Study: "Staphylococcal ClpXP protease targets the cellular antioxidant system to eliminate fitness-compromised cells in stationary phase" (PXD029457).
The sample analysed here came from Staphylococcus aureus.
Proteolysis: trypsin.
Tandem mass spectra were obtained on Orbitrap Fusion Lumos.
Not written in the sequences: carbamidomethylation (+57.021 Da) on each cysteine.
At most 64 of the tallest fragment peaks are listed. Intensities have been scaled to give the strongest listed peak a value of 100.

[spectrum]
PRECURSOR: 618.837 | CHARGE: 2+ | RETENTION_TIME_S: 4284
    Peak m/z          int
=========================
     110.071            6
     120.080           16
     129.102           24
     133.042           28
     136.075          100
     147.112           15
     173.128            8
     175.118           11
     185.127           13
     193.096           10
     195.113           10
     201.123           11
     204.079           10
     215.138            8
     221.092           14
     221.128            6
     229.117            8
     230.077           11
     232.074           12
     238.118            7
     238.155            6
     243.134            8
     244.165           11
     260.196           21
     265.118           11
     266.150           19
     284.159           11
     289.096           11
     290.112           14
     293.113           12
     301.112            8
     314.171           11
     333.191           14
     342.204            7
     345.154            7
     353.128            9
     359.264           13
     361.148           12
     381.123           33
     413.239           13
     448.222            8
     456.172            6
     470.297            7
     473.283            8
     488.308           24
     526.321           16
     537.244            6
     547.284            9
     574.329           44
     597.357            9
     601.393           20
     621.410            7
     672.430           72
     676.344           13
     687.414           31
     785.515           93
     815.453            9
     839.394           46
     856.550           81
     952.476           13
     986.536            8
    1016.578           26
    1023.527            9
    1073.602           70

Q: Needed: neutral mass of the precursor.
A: M = (m/z − 1.00728) × 2 = 1235.659 Da.

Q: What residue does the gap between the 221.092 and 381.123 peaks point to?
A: The interval measures 160.031 and matches cysteine (C) with carbamidomethylation, residue mass 160.031.

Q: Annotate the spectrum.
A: 147.112 [y1], 260.196 [y2], 359.264 [y3], 488.308 [y4], 601.393 [y5], 672.430 [y6], 785.515 [y7], 856.550 [y8], 1016.578 [y9], 1073.602 [y10], 221.092 [b2], 381.123 [b3], 129.102 [y1-H2O], 470.297 [y4-H2O], 193.096 [a2], 353.128 [a3], 185.127 [AL internal], 201.123 [EV-CO internal], 204.079 [CA-CO internal], 215.138 [IE-CO internal], 229.117 [EV internal], 232.074 [CA internal], 243.134 [IE internal], 289.096 [GCA internal], 314.171 [AIE internal], 342.204 [IEV internal], 413.239 [AIEV internal], 133.042 [Imm-C(cam)], 136.075 [Imm-Y]

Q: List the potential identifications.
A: YGCALAIEVLK [near certain, 99%]

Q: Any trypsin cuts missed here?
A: No missed sites.

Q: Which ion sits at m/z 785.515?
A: m/z 785.515 is due to y7, that is, the last 7 residues (LAIEVLK), charge 1+.

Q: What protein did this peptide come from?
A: M42 family metallopeptidase (GQX37_11575, A0A7U4SWW2), residues 183 to 193 (shared; other genes: 1).

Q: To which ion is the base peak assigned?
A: m/z 136.075 corresponds to Imm-Y, i.e. the immonium ion of tyrosine.